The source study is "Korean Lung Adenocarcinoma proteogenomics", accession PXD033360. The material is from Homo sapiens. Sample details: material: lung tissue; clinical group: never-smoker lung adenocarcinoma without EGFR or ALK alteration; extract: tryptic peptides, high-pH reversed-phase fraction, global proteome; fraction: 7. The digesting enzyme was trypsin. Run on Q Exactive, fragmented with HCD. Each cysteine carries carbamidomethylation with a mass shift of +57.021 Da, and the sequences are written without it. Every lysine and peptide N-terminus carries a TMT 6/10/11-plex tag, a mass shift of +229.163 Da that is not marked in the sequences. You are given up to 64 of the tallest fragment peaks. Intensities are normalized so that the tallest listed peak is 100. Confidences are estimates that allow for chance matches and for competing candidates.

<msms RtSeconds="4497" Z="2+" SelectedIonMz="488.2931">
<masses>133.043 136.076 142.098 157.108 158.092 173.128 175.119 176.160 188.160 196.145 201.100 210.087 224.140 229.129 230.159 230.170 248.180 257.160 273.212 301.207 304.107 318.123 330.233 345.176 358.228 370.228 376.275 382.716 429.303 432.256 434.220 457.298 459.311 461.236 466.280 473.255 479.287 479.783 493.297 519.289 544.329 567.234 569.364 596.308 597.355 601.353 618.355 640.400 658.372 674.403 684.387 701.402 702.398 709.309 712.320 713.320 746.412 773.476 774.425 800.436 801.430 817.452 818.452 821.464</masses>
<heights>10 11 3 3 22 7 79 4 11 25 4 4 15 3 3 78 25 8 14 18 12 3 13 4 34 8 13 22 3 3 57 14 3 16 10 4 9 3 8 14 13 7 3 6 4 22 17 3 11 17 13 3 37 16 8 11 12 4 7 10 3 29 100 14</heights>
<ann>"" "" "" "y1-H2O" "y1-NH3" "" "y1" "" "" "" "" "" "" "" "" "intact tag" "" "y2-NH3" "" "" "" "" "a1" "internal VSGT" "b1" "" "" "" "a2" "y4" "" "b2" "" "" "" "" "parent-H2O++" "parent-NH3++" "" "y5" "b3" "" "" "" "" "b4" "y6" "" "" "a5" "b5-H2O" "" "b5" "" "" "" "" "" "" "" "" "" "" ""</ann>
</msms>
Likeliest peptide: QVSGTVR (high)
Chemical formula: C38[13C]4H75N12[15N]O13
Precursor mass error: +0.5 ppm
Intensity explained: 42%
Bonds covered: 6 of 6
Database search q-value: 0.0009
Source protein: Protein FAM83E (FAM83E, Q2M2I3)
Organism: Homo sapiens
Order not shown by the fragments: none